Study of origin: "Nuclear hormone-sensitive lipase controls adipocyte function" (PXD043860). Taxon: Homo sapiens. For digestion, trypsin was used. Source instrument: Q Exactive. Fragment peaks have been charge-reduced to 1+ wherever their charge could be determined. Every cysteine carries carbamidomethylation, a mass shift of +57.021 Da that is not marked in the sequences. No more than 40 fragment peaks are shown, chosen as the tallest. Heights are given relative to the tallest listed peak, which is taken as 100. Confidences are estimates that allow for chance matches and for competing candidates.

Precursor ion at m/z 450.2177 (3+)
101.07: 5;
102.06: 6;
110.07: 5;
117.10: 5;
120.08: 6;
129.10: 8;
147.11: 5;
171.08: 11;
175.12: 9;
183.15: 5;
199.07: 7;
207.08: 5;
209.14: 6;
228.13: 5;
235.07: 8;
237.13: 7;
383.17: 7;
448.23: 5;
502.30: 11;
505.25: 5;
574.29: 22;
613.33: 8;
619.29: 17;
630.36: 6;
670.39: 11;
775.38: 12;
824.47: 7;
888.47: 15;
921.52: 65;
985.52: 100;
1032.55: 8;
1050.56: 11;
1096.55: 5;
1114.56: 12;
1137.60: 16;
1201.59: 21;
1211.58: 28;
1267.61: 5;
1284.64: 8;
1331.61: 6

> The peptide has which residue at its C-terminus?
R, that is, arginine.

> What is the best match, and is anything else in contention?
M[Oxidation]SEPIAEPM[Oxidation]RR
Assignment confidence: 99%
Could also be: n/a

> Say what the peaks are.
y(1): 175.12
y(6): 775.38
y(7): 888.47
y(8): 985.52
y(9): 1114.56
y(10): 1201.59
b(2): 235.07
y(7)-CH4SO: 824.47
y(8)-CH4SO: 921.52
y(9)-CH4SO: 1050.56
y(9)-H2O: 1096.55
y(10)-CH4SO: 1137.60
b(2)-CH4SO: 171.08
a(2): 207.08
E immonium: 102.06